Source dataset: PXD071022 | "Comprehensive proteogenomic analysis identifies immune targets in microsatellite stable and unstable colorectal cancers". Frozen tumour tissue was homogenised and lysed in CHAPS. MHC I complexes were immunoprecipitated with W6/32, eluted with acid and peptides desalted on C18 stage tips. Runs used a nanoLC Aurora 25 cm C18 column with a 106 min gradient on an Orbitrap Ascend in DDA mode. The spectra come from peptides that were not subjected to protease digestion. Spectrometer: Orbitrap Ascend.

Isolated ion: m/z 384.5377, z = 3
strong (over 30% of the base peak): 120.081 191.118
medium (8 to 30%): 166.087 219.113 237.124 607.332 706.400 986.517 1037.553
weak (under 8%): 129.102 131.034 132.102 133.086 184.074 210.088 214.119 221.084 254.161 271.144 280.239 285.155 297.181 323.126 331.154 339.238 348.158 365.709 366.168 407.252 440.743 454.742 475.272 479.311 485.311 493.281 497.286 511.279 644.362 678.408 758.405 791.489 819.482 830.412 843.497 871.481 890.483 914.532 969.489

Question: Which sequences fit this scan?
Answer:
  RPSFRNLDF (0.99)

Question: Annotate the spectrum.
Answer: 166.09 [y1+]; 254.16 [b2+]; 644.36 [b5+]; 758.41 [b6+]; 986.52 [b8+]; 969.49 [b8-NH3+]; 120.08 [F immonium]